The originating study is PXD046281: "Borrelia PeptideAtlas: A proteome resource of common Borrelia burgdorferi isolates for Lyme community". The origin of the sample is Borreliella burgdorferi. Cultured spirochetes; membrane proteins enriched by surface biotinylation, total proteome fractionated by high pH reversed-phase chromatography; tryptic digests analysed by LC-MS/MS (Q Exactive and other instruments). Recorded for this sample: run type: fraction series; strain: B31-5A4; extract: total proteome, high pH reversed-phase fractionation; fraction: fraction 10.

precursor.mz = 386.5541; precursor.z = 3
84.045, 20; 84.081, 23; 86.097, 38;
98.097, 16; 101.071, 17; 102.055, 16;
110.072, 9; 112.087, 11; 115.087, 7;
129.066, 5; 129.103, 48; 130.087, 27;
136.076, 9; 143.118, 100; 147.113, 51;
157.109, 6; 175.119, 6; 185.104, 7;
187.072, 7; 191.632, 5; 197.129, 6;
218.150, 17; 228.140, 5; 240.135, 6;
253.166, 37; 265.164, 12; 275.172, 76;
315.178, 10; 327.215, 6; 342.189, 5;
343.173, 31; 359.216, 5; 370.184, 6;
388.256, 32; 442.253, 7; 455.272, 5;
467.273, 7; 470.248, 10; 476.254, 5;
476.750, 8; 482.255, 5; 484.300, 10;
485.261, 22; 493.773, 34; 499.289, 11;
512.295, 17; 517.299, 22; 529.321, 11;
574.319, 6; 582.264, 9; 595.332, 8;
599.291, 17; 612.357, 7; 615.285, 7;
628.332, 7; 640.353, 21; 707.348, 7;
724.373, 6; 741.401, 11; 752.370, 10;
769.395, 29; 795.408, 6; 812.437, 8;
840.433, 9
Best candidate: [+42.0106]-DIITREIQK, 90%
Elemental formula: C50H88N14O17
Theoretical neutral mass: 1156.6452 Da
Matched intensity: 41%
Neutral mass: 1156.640 Da
Residues the ladder does not order: D1-T4
Peak identities:
y1+ +K 147.113
y2+ +Q 275.172
y3+ +I 388.256
y4+ +E 517.299
b4+ 485.261
b7++ +REI 442.253
y1-H2O+ 129.103
y1-NH3+ 130.087
y4-H2O+ 499.289
imm. E-H2O 84.045
imm. K-NH3 84.081
imm. L/I 86.097
imm. Q 101.071
imm. E 102.055
imm. R-NH3 112.087